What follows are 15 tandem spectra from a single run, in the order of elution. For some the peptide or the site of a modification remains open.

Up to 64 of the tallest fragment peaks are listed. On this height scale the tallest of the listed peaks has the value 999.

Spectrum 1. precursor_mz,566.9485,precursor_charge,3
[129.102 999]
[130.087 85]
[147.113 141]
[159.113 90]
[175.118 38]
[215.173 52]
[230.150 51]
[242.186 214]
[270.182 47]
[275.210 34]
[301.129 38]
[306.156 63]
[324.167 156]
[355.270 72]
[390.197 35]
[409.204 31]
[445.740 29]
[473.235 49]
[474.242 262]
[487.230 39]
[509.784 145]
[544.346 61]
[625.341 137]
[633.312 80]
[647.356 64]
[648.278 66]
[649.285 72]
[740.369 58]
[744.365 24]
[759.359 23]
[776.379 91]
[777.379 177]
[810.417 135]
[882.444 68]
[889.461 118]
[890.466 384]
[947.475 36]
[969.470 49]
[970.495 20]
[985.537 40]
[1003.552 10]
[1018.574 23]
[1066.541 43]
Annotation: 175.118 [y1 +R]; 625.341 [y6]; 740.369 [y7 +D]; 882.444 [y9 +AA]; 969.470 [y10 +S]; 1066.541 [y11 +P]; 633.312 [b5]; 409.204 [b7++ +PS]; 230.150 [a2]
Candidate peptides: {"KEHTHPSAADGPQAPR": "probable, 90%"}
Calculated monoisotopic mass: 1697.8234 Da | Precursor neutral mass: 1697.824 Da
Likely interfering peptide: SVHYCPATKK, 2+, precursor 567.29. Ions: 147.113 [y1]; 275.210 [y2]; 324.167 [b3]; 487.230 [b4]; 544.346 [y5]; 647.356 [y6]; 810.417 [y7]; 947.475 [y8]

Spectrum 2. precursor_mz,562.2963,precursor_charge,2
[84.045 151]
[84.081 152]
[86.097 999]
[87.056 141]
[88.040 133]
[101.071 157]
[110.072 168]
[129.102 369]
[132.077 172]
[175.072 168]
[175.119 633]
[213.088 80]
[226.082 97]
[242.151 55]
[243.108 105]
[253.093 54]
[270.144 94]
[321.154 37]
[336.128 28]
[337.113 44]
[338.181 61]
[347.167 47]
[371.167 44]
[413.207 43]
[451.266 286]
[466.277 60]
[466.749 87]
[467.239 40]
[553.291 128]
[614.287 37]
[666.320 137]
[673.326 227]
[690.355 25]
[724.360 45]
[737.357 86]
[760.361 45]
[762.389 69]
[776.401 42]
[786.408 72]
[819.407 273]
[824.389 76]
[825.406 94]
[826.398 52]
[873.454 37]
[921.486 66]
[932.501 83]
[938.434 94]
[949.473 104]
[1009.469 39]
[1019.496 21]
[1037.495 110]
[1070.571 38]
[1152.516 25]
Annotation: 175.119 [y1 +R]; 338.181 [y2 +Y]; 451.266 [y3 +L]; 175.072 [b2 +SS]; 673.326 [b7]; 786.408 [b8 +L]; 949.473 [b9 +Y]; 321.154 [y2-NH3]; 762.389 [y6-NH3]; 819.407 [y7-NH3]; 932.501 [y8-NH3]; 466.749 [y8-NH3++]; 270.144 [b3-H2O]; 553.291 [parent-H2O++]; 86.097 [imm(L/I)]; 88.040 [imm(D)]
Candidate peptides: {"SSLGGRDLYR": "probable, 90%"}
Calculated monoisotopic mass: 1122.5782 Da | Precursor neutral mass: 1122.578 Da

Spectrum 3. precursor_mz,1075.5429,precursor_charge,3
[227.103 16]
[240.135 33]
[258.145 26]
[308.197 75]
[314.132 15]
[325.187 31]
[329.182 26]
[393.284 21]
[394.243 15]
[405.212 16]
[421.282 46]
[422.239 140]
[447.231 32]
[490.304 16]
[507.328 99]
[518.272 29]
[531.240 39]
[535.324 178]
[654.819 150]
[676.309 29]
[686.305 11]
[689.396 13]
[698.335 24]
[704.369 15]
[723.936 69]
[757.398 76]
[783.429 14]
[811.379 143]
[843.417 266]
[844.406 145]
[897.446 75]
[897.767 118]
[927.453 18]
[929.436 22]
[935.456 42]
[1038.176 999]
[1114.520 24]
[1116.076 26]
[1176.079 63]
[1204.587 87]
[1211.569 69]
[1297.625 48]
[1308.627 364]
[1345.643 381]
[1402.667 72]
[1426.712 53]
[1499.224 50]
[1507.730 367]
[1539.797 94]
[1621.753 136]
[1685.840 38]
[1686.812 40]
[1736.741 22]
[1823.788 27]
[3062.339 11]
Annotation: 676.309 [y6]; 1685.840 [y15]; 843.417 [y15++]; 929.436 [y17++ +GD]; 1176.079 [y22++]; 1204.587 [y23++ +G]; 1345.643 [y26++ +PGQ]; 1402.667 [y27++ +N]; 1507.730 [y29++ +PL]; 308.197 [b3 +IPP]; 421.282 [b4 +L]; 535.324 [b5 +N]; 689.396 [b7 +PG]; 1539.797 [b16]; 1499.224 [y29-NH3++]; 704.369 [b15-NH3++]; 393.284 [a4]; 507.328 [a5]; 325.187 [int. PLN]; 422.239 [int. PPLN]
Candidate peptides: {"IPPLNPGQGPGPNKGDTRGPPNHHLGPMSER": "probable, 90%"}
Calculated monoisotopic mass: 3223.6057 Da | Precursor neutral mass: 3223.607 Da
Likely interfering peptide: ASVASDPESPPGGNEPAAASGQR, 2+, precursor 1076.50. Ions: 258.145 [b3]; 329.182 [b4]; 447.231 [y4]; 531.240 [b6]; 757.398 [y8]; 1114.520 [y12]; 1211.569 [y13]; 1308.627 [y14]; 1621.753 [y17]

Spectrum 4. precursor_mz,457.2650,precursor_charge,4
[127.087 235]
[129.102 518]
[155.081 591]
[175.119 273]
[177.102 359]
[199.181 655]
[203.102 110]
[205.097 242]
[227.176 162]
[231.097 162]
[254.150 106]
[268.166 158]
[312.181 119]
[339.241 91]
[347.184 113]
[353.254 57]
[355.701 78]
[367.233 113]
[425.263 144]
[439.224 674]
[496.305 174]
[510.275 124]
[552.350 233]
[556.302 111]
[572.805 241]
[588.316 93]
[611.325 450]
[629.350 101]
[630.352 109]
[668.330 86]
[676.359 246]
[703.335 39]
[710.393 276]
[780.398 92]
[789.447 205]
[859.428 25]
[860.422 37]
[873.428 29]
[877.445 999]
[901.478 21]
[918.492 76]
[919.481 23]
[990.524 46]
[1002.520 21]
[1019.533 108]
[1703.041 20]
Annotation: 676.359 [y6]; 789.447 [y7 +L]; 918.492 [y8 +E]; 1019.533 [y9 +T]; 510.275 [y9++]; 588.316 [y11++ +GV]; 552.350 [b6]; 129.102 [y1-H2O]; 901.478 [y8-NH3]; 1002.520 [y9-NH3]; 629.350 [y12-NH3++]; 268.166 [b6-NH3++]
Candidate peptides: {"GKPVGLVGVTELSDAQKK": "probable, 90%"}
Calculated monoisotopic mass: 1825.0309 Da | Precursor neutral mass: 1825.031 Da
Likely interfering peptide: ILGPIPSHMIHR, 3+, precursor 457.60. Ions: 175.119 [y1]; 227.176 [b2]; 312.181 [y2]; 425.263 [y3]; 556.302 [y4]; 780.398 [y6]; 877.445 [y7]; 990.524 [y8]

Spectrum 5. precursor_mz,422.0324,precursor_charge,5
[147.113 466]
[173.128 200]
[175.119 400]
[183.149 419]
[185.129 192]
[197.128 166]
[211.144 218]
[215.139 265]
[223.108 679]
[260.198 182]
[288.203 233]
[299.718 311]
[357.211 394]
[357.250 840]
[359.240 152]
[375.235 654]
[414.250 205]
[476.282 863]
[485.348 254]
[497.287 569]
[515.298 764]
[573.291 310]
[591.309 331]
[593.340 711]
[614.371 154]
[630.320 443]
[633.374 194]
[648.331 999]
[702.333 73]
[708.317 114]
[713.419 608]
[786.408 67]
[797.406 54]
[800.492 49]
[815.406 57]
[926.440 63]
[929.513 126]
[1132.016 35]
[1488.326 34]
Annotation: 147.113 [y1 +K]; 260.198 [y2 +L]; 357.250 [y3 +P]; 485.348 [y4 +K]; 299.718 [y5++ +I]; 800.492 [y7 +SD]; 929.513 [y8 +E]
Candidate peptides: {"YKDGTELELKESDIKPLK": "probable, 90%"}
Calculated monoisotopic mass: 2105.1256 Da | Precursor neutral mass: 2105.126 Da
Likely interfering peptide: KWVTVGDTSLR, 3+, precursor 421.23. Ions: 175.119 [y1]; 288.203 [y2]; 375.235 [y3]; 414.250 [b3]; 476.282 [y4]; 515.298 [b4]; 591.309 [y5]; 614.371 [b5]; 648.331 [y6]

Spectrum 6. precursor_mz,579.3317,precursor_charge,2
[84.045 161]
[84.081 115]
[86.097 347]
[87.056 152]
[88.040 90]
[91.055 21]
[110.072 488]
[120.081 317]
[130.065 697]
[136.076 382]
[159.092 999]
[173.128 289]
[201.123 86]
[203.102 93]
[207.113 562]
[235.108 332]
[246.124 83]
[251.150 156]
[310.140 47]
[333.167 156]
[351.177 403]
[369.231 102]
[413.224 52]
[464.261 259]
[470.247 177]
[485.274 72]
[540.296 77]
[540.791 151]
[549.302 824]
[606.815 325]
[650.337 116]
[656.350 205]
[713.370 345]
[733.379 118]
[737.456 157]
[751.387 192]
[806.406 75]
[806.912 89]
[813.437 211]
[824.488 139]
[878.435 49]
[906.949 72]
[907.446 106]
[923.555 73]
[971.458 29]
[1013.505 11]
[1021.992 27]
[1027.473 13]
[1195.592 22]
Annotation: 737.456 [y7]; 369.231 [y7++]; 824.488 [y8 +S]; 923.555 [y9 +V]; 235.108 [b2 +SF]; 207.113 [a2]; 84.081 [imm(K-NH3)]; 86.097 [imm(L/I)]; 120.081 [imm(F)]
Candidate peptides: {"SFVSPPVLSPK": "probable, 90%"}
Calculated monoisotopic mass: 1156.6492 Da | Precursor neutral mass: 1156.649 Da
Likely interfering peptide: NVHLWTPTEGGSWNVDQRPFVGHTR, 5+, precursor 578.89. Ions: 351.177 [b3]; 413.224 [y3]; 464.261 [b4]; 470.247 [y4]; 650.337 [b5]; 751.387 [b6]; 813.437 [y7]

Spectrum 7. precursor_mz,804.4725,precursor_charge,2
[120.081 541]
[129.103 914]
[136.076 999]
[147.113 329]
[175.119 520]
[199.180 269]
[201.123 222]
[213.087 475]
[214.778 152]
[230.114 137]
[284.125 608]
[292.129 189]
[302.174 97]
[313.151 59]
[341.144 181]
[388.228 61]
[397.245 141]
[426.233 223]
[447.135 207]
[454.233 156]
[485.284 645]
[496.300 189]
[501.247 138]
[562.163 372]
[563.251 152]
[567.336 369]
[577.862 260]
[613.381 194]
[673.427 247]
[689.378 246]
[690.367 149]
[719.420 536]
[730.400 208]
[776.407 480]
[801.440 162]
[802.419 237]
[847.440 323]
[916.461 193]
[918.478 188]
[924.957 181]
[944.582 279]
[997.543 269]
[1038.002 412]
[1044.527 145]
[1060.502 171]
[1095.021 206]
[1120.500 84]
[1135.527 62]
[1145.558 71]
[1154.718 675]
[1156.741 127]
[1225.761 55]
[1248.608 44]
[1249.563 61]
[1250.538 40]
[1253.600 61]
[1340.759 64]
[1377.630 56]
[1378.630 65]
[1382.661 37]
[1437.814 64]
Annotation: 147.113 [y1 +K]; 673.427 [y6]; 944.582 [y9 +GLT]; 1154.718 [y11 +PL]; 577.862 [y11++]; 1225.761 [y12 +A]; 613.381 [y12++]; 719.420 [y14++ +PD]; 454.233 [b5]; 129.103 [y1-H2O]; 426.233 [a5]
Candidate peptides: {"GLPDAPLGLTPSLTKK": "probable, 90%"}
Calculated monoisotopic mass: 1606.9294 Da | Precursor neutral mass: 1606.930 Da

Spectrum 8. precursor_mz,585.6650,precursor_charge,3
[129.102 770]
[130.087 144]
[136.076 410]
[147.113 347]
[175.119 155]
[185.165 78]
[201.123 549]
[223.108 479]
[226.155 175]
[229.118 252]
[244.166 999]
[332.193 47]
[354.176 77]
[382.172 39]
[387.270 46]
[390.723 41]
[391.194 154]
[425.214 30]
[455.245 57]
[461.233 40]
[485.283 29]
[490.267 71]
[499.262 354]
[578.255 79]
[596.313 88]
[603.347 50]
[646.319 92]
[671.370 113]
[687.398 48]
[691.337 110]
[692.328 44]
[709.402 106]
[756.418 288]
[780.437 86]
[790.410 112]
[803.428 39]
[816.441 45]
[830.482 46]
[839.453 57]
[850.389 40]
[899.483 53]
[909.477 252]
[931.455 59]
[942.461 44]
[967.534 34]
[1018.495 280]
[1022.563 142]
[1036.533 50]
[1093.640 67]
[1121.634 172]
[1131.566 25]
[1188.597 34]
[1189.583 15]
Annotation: 147.113 [y1 +K]; 244.166 [y2 +P]; 499.262 [b4]; 596.313 [b5 +P]; 709.402 [b6 +L]; 780.437 [b7 +A]; 390.723 [b7++]; 909.477 [b8 +E]; 455.245 [b8++]; 1022.563 [b9 +L]; 1121.634 [b10 +V]; 756.418 [b13++ +KFD]; 129.102 [y1-H2O]; 130.087 [y1-NH3]; 226.155 [y2-H2O]; 1093.640 [a10]; 490.267 [int. VKFD]
Candidate peptides: {"RVQDPLAELVKFDPK": "secure, 99%"}
Calculated monoisotopic mass: 1753.9727 Da | Precursor neutral mass: 1753.973 Da
Likely interfering peptide: DILGGNGISDEYHVIR, 3+, precursor 586.63. Ions: 175.119 [y1]; 229.118 [b2]; 387.270 [y3]; 687.398 [y5]; 816.441 [y6]; 1018.495 [y8]; 1188.597 [y10]

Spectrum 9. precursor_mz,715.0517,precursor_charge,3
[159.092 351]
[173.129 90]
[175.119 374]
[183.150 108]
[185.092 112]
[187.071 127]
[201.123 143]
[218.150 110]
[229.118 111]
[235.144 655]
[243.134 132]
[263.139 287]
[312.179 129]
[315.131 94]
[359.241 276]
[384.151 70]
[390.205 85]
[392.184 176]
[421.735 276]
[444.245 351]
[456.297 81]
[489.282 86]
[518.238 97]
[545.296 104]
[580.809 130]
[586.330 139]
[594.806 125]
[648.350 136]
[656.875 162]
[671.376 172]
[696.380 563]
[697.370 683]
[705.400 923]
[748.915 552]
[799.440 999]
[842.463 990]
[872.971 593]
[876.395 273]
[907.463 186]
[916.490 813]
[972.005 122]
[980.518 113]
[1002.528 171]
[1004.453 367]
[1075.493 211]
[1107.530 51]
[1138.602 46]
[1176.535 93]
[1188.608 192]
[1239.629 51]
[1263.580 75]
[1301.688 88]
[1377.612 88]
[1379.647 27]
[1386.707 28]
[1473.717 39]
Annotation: 218.150 [y2 +AK]; 444.245 [y4 +PE]; 545.296 [y5 +T]; 842.463 [y8 +PSL]; 421.735 [y8++]; 671.376 [b6]; 1002.528 [b9 +PSF]; 1188.608 [b10 +W]; 594.806 [b10++]; 1301.688 [b11 +I]; 201.123 [y2-NH3]; 518.238 [int. PSFW]; 159.092 [imm(W)]
Candidate peptides: {"DKDKALPSFWIPSLTPEAK": "probable, 90%"}
Calculated monoisotopic mass: 2142.1361 Da | Precursor neutral mass: 2142.133 Da
Likely interfering peptide: YVELFLNSTAGASGGAYEHR, 3+, precursor 714.68. Ions: 175.119 [y1]; 263.139 [b2]; 312.179 [y2]; 392.184 [b3]; 876.395 [y8]; 1004.453 [y10]; 1075.493 [y11]; 1176.535 [y12]; 1263.580 [y13]; 1377.612 [y14]

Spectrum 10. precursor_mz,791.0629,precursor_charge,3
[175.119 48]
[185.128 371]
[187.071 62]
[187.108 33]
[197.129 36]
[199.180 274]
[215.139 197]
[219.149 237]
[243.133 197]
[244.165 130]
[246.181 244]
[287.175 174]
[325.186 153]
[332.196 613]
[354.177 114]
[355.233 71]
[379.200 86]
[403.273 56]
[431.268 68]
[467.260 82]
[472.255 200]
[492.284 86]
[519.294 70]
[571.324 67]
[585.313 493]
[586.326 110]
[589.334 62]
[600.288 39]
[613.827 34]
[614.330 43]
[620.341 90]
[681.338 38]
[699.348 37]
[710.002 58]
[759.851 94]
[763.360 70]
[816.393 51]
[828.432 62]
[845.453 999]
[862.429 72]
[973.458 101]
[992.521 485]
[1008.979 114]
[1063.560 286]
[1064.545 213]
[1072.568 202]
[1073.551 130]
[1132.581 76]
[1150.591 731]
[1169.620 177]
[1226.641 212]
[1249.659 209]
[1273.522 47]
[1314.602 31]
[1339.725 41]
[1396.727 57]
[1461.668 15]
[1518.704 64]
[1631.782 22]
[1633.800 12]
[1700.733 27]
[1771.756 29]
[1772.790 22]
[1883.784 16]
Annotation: 246.181 [y2 +VK]; 600.288 [y9++]; 1314.602 [y10 +D]; 1461.668 [y11 +F]; 1518.704 [y12 +G]; 759.851 [y12++]; 1631.782 [y13 +L]; 816.393 [y13++]; 973.458 [y16++ +GEQ]; 1008.979 [y17++ +A]; 355.233 [b3 +LIQ]; 199.180 [a2]
Candidate peptides: {"LIQAGEQLGFDYGERFWDVK": "probable, 90%"}
Calculated monoisotopic mass: 2370.1644 Da | Precursor neutral mass: 2370.167 Da
Likely interfering peptide: ALFVSAFPQQLTMK, 2+, precursor 790.93. Ions: 185.128 [b2]; 332.196 [b3]; 379.200 [y3]; 492.284 [y4]; 589.334 [b6]; 620.341 [y5]; 845.453 [y7]; 992.521 [y8]; 1063.560 [y9]; 1150.591 [y10]; 1249.659 [y11]; 1396.727 [y12]

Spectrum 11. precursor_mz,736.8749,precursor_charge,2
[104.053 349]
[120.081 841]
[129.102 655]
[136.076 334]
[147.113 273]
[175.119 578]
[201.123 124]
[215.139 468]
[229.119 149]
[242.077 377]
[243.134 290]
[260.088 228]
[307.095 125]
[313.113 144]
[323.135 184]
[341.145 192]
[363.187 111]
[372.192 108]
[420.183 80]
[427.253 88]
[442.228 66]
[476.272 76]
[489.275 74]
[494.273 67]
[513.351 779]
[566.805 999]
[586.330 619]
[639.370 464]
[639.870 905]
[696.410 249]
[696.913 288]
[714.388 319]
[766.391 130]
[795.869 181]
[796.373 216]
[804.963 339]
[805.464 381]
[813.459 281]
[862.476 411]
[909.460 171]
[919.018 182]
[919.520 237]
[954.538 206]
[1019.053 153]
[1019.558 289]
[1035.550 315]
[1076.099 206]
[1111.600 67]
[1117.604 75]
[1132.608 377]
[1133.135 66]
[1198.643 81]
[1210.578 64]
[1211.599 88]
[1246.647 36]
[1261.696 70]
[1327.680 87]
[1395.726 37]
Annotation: 147.113 [y1 +K]; 363.187 [y3 +TD]; 476.272 [y4 +L]; 1035.550 [y8]; 1132.608 [y9 +P]; 566.805 [y9++]; 341.145 [b4]; 1211.599 [b11]; 129.102 [y1-H2O]; 323.135 [b4-H2O]; 420.183 [b5-H2O]; 136.076 [imm(Y)]
Candidate peptides: {"[-17.0265]-QGATPPIWYLTDK": "secure, 99%"}
Calculated monoisotopic mass: 1471.7347 Da | Precursor neutral mass: 1471.735 Da

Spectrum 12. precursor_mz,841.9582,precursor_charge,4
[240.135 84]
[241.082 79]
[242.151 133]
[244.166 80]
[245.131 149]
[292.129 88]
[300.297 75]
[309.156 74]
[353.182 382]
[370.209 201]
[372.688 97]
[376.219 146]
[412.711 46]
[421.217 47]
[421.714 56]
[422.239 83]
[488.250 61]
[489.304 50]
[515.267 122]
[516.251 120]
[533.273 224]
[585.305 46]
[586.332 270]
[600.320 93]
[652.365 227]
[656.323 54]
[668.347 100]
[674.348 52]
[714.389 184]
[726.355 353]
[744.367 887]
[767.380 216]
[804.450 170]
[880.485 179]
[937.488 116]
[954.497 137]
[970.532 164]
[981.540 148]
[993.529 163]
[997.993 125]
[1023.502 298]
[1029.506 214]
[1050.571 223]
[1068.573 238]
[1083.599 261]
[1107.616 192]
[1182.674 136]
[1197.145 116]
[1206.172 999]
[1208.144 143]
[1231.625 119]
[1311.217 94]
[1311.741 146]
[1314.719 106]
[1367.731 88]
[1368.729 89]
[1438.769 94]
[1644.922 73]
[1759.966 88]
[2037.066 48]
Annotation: 376.219 [y3 +TQK]; 489.304 [y4 +L]; 652.365 [y5 +Y]; 767.380 [y6 +D]; 880.485 [y7 +I]; 1314.719 [y11]; 1050.571 [y19++]; 1206.172 [y22++ +PTL]; 804.450 [y22+++]; 1311.217 [y24++ +PL]; 242.151 [b2 +QL]; 370.209 [b3 +Q]; 533.273 [b4 +Y]; 744.367 [b6 +PN]; 954.497 [b8 +PL]; 1438.769 [b26++]; 1368.729 [y12-NH3]; 1197.145 [y22-H2O++]; 353.182 [b3-NH3]; 515.267 [b4-H2O]; 516.251 [b4-NH3]; 726.355 [b6-H2O]; 937.488 [b8-NH3]; 292.129 [int. QY]; 309.156 [int. PNP]; 422.239 [int. PNPL]
Candidate peptides: {"QLQYPNPLPTLSGAELEKAHLALIDYLTQK": "probable, 90%"}
Calculated monoisotopic mass: 3363.8078 Da | Precursor neutral mass: 3363.804 Da

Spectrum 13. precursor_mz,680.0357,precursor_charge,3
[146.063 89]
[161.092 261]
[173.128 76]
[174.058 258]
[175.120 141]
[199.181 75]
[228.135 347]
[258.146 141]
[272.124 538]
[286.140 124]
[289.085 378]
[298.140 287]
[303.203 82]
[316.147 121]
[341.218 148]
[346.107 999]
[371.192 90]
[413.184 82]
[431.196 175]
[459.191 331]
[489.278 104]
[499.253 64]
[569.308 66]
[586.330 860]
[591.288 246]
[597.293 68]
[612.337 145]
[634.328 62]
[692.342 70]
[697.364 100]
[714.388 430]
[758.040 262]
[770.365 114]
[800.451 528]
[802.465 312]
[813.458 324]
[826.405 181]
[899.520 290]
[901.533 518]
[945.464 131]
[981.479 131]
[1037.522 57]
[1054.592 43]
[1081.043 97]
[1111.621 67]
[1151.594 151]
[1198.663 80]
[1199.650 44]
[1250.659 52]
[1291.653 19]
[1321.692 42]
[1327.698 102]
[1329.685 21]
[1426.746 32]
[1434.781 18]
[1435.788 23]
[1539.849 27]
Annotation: 175.120 [y1 +R]; 770.365 [y6]; 1327.698 [y11]; 1539.849 [y13 +LV]; 499.253 [b5]; 612.337 [b6 +L]
Candidate peptides: {"NTSPVLVTVMLLFM[+15.9949]LGMR": "uncertain, 60%", "NTSPVLVTVMLLFMLGM[+15.9949]R": "outside chance, 20%", "NTSPVLVTVM[+15.9949]LLFMLGMR": "outside chance, 10%"}
Precursor neutral mass: 2037.085 Da

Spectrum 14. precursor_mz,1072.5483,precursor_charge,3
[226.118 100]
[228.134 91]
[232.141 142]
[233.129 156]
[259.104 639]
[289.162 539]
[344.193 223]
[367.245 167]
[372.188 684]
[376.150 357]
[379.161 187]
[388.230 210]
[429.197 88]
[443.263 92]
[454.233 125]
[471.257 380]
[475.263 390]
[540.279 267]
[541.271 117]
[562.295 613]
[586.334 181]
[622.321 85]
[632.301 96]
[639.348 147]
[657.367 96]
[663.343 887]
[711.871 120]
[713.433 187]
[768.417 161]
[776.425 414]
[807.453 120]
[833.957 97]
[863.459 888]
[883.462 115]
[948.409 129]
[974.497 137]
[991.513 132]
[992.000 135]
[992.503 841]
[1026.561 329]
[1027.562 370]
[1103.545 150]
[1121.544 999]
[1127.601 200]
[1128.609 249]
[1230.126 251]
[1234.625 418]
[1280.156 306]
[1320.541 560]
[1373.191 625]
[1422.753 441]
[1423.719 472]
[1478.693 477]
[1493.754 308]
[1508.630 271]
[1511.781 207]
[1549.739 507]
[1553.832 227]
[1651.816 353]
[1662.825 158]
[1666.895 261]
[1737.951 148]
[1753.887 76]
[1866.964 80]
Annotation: 232.141 [y2 +GR]; 289.162 [y3 +G]; 388.230 [y4 +V]; 475.263 [y5 +S]; 562.295 [y6 +S]; 663.343 [y7 +T]; 776.425 [y8 +L]; 863.459 [y9 +S]; 992.503 [y10 +E]; 1121.544 [y11 +E]; 1234.625 [y12 +L]; 1478.693 [y14 +ED]; 1549.739 [y15 +A]; 1662.825 [y16 +L]; 1280.156 [y24++]; 1373.191 [y26++ +SV]; 259.104 [b3 +NSG]; 372.188 [b4 +L]; 471.257 [b5 +V]; 1553.832 [b15]; 833.957 [b16++ +L]; 1737.951 [b17 +A]; 991.513 [b19++ +ED]; 974.497 [y10-H2O]; 454.233 [b5-NH3]; 540.279 [b6-H2O]; 639.348 [b7-H2O]; 1423.719 [b14-NH3]; 711.871 [b14-H2O++]; 768.417 [b15-H2O++]; 344.193 [a4]; 443.263 [a5]; 429.197 [int. LAED]
Candidate peptides: {"NSGLVSVTPRENVSLLAEDLEESLTSSVGGR": "secure, 99%"}
Calculated monoisotopic mass: 3214.6317 Da | Precursor neutral mass: 3214.623 Da

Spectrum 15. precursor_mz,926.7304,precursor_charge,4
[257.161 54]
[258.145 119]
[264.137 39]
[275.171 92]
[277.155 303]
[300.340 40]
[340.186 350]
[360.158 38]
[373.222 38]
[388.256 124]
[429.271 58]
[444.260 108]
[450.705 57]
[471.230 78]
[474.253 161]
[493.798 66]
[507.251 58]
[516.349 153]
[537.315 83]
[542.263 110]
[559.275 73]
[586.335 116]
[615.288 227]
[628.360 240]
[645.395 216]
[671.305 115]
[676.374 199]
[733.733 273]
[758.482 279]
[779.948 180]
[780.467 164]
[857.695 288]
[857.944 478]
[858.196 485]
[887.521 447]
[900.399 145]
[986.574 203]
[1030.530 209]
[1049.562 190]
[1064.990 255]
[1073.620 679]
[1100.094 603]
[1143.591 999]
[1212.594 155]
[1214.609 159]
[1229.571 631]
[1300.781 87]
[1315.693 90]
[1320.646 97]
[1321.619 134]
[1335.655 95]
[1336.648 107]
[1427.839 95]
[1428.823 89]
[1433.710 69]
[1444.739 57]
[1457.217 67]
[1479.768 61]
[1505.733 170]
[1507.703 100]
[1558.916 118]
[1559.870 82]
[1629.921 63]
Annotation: 275.171 [y2 +QK]; 388.256 [y3 +I]; 516.349 [y4 +K]; 645.395 [y5 +E]; 758.482 [y6 +I]; 887.521 [y7 +E]; 444.260 [y7++]; 986.574 [y8 +V]; 493.798 [y8++]; 1073.620 [y9 +S]; 537.315 [y9++]; 1427.839 [y12 +QLL]; 779.948 [y13++ +M]; 1629.921 [y14 +A]; 1100.094 [y19++]; 733.733 [y19+++]; 857.695 [y30++++]; 277.155 [b2 +YL]; 1505.733 [b13]; 257.161 [y2-H2O]; 258.145 [y2-NH3]; 628.360 [y5-NH3]; 1064.990 [b19-NH3++]; 340.186 [int. LPE]; 471.230 [int. PELM]; 542.263 [int. PELMA]; 671.305 [int. PELMAE]; 857.944 [y30++++ isotope]; 858.196 [y30++++ 2nd isotope]
Candidate peptides: {"YLPELMAEKDSLDPSFTHAMQLLSVEIEKIQK": "probable, 90%"}
Calculated monoisotopic mass: 3702.8889 Da | Precursor neutral mass: 3702.892 Da

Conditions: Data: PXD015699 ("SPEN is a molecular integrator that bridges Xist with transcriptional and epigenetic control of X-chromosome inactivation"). The sample analysed here came from Mus musculus. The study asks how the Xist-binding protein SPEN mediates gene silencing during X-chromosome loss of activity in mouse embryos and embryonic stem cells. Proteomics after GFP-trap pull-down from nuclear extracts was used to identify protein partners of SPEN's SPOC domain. Conditions of this sample: material: nuclear extract; extract: GFP-trap immunoprecipitate. Enzyme: trypsin. Instrument: Q Exactive HF-X (fragmentation by HCD).